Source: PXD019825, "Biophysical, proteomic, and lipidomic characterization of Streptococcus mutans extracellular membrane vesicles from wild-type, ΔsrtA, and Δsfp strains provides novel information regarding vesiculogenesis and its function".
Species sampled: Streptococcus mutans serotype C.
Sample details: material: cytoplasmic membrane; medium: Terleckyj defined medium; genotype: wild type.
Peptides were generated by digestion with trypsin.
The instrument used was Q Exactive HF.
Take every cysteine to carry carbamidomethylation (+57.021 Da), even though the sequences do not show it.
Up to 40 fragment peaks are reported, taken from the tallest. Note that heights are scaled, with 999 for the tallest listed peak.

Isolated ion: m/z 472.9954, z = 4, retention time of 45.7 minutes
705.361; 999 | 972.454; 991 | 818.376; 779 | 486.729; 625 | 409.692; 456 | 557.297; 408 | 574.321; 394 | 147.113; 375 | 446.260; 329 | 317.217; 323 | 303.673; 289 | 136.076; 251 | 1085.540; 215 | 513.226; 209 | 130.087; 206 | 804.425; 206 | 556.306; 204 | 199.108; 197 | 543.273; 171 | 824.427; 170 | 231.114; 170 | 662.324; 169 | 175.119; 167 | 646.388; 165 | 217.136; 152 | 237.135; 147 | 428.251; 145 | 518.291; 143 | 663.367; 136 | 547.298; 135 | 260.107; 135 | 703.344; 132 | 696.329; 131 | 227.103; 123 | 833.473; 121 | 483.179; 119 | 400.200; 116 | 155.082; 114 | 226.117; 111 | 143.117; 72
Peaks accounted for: y1-NH3 = 130.087, y1 = 147.113, int. PG = 155.082, int. VM = 231.114, b2 = 237.135, int. MQ = 260.107, y3 = 317.217, b7(2+) = 409.692, y4-H2O = 428.251, y4 = 446.260, int. HTED = 483.179, b9(2+) = 486.729, b10(2+) = 543.273, b5-H2O = 556.306, y5-NH3 = 557.297, b6 = 703.344, y6 = 705.361, y7 = 804.425, b7 = 818.376, b9 = 972.454, b10 = 1085.540
Candidate: VHVHTEDPGLVMQEGLK
Confidence: 0.99
Other contenders: n/a
Modifications: none | Mass error: +0.6 ppm | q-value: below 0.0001 | From protein: DAK2 domain-containing protein (IGS65_006665, A0AAX1K0X4) | Location: 288-304 | Organism: Streptococcus mutans | Precursor neutral mass: 1887.952 Da